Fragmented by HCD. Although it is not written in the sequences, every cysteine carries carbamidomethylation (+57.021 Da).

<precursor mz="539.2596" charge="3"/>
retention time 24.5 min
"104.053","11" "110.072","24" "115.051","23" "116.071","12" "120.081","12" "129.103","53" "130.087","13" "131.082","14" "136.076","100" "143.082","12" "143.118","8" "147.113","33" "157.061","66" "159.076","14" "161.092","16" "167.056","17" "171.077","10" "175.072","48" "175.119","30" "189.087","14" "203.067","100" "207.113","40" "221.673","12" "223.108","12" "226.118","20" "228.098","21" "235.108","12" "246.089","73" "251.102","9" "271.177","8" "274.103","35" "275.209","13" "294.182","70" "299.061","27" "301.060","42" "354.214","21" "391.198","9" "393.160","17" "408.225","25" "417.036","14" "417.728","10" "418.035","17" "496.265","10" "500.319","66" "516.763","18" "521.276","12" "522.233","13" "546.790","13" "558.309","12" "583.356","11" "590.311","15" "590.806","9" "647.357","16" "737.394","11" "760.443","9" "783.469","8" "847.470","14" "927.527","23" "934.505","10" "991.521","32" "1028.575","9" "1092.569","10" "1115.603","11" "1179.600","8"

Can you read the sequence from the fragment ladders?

From precursor m/z 539.2596 and charge 3+, the neutral mass comes to 1614.757 Da.

y ions read from the C-terminal end; the starting point is water plus a proton (19.018):
y1 147.113: +128.095 = K
y2 275.209: +128.096 = K
y4 500.319: +225.110 = possibly P + Q
y5 647.357: +147.038 = M(+15.99)
y6 760.443: +113.086 = L/I
y7 847.470: +87.027 = S
y8 934.505: +87.035 = S
y9 991.521: +57.016 = G
y10 1092.569: +101.048 = T
y11 1179.600: +87.031 = S
Remainder from the last y ion to MH+: 436.16 = an unassigned stretch

b fragments, read from the N-terminus, starting with one proton (1.007):
b2 203.067: +202.060 = possibly A + M, or D + S
b3 274.103: +71.036 = A

From b 274.103, y 1179.600 and the neutral mass: 163.07 = Y

These steps get as far as (202.060 Da)AYSTGSSLM[Oxidation](225.110 Da)KK, leaving the gaps open. Read L as L or I.

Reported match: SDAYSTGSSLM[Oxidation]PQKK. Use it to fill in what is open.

SD accounts for the 202.060 gap (calc. 202.059).
PQ accounts for the 225.110 gap (calc. 225.111).
Whole peptide: calculated 1614.756 Da, measured 1614.757.

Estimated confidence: confident
Peaks accounted for:
- 147.11: y1
- 275.21: y2
- 500.32: y4
- 647.36: y5
- 760.44: y6
- 847.47: y7
- 934.51: y8
- 991.52: y9
- 496.27: y9(2+)
- 1092.57: y10
- 546.79: y10(2+)
- 1179.60: y11
- 590.31: y11(2+)
- 203.07: b2
- 274.10: b3
- 129.10: y1-18
- 130.09: y1-17
- 583.36: y5-64
- 783.47: y7-64
- 927.53: y9-64
- 1028.58: y10-64
- 1115.60: y11-64
- 558.31: y11-64(2+)
- 175.07: a2
- 354.21: int. PQK
- 104.05: M immonium
- 136.08: Y immonium